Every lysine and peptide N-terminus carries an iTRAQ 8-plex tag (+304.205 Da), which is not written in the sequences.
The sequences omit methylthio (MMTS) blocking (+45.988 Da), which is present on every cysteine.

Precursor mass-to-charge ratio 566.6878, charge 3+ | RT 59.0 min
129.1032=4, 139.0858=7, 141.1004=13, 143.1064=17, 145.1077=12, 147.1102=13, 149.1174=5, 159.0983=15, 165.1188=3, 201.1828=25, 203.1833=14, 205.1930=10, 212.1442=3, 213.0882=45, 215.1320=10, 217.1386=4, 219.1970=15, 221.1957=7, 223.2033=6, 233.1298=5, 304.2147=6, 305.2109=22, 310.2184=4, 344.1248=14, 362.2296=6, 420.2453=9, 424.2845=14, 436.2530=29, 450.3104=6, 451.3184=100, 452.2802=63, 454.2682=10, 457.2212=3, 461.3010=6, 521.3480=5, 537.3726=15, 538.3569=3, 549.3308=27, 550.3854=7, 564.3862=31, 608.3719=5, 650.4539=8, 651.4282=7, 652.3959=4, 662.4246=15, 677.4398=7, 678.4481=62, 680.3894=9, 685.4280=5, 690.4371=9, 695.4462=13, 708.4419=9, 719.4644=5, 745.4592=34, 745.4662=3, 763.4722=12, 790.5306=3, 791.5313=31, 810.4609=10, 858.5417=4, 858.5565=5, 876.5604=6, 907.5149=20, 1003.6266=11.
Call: FLILPDMLK
Est. probability: 99%
Chemical formula: C67[13C]14H136N16[15N]2O18S
Monoisotopic mass: 1697.0411 Da
Share of listed intensity explained: 43%
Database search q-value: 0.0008
Protein match: Small nuclear ribonucleoprotein Sm D3 (SNRPD3, P62318)
Location: 70-78
Observed mass: 1697.042 Da
Peak identities: 305.21 = whole tag | 344.12 = int(PDM) | 424.28 = a(1) | 451.32 = y(1) | 452.28 = b(1) | 454.27 = y(5)++ | 537.37 = a(2) | 650.45 = a(3) | 678.45 = b(3) | 695.45 = y(3) | 791.53 = b(4) | 810.46 = y(4) | 907.51 = y(5) | 1003.63 = b(6)

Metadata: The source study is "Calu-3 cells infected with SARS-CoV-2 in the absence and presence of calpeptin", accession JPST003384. This sample is of Homo sapiens origin. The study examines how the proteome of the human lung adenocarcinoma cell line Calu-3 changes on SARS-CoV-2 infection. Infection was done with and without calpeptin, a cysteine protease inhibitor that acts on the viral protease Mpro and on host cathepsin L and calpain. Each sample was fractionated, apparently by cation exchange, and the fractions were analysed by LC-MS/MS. Sample details: strain: Calu-3; material: cells. The protease here was trypsin. Instrument | TripleTOF 5600.